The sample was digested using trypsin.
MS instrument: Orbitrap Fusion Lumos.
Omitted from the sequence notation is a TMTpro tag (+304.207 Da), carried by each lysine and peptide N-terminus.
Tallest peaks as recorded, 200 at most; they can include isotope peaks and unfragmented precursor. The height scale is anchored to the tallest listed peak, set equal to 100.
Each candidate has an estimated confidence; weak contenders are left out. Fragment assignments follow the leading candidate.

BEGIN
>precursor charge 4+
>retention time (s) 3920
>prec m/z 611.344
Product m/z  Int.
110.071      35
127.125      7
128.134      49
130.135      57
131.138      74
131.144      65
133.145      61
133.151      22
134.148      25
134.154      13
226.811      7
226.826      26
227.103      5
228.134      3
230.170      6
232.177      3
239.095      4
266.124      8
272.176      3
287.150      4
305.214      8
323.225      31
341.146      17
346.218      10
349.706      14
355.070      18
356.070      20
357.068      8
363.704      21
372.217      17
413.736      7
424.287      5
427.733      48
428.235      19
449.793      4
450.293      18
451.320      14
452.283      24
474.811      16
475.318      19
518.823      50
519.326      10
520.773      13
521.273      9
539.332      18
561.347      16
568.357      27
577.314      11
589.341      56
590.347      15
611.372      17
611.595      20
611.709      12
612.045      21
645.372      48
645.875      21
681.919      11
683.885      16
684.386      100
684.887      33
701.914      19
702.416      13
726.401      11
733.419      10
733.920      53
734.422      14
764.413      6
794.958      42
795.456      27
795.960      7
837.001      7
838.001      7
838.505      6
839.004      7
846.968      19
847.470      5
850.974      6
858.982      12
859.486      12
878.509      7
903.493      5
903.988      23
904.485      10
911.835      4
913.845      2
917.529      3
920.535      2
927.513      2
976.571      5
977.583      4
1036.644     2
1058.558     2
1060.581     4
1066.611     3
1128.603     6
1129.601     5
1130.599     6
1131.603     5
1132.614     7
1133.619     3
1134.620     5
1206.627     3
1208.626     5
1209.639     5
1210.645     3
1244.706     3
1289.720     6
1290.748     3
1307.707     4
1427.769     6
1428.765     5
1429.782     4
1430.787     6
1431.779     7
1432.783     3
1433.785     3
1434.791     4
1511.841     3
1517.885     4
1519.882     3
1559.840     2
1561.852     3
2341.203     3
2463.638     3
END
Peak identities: y1 at 451.320, y5²⁺ at 474.811, y6²⁺ at 539.332, y8²⁺ at 645.372, y9²⁺ at 701.914, y10²⁺ at 794.958, y11²⁺ at 858.982, y12²⁺ at 927.513, b1 at 452.283, b2 at 589.341, b3 at 726.401, b3²⁺ at 363.704, b4²⁺ at 427.733, b5²⁺ at 520.773, b6²⁺ at 577.314, a1 at 424.287, a2 at 561.347, Imm-H at 110.071, tag ion at 305.214, reporter ion at 127.125, reporter ion at 128.134, reporter ion at 130.135, reporter ion at 131.138, reporter ion at 131.144, reporter ion at 133.145, reporter ion at 133.151, reporter ion at 134.148, reporter ion at 134.154, b4²⁺ 13C at 428.235, b5²⁺ 13C at 521.273, b2 13C at 590.347, y8²⁺ 13C at 645.875, y9²⁺ 13C at 702.416, y10²⁺ 13C at 795.456, y10²⁺ 13C2 at 795.960, y11²⁺ 13C at 859.486
Candidates, best first:
* FHHQWLPDELRVEK [0.99]
Mods: only the fixed ones
Elemental formula: C101[13C]14H174N26[15N]4O28
Theoretical neutral mass: 2441.3465 Da
Backbone bonds with an ion: 9 of 13
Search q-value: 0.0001
Neutral mass: 2441.347 Da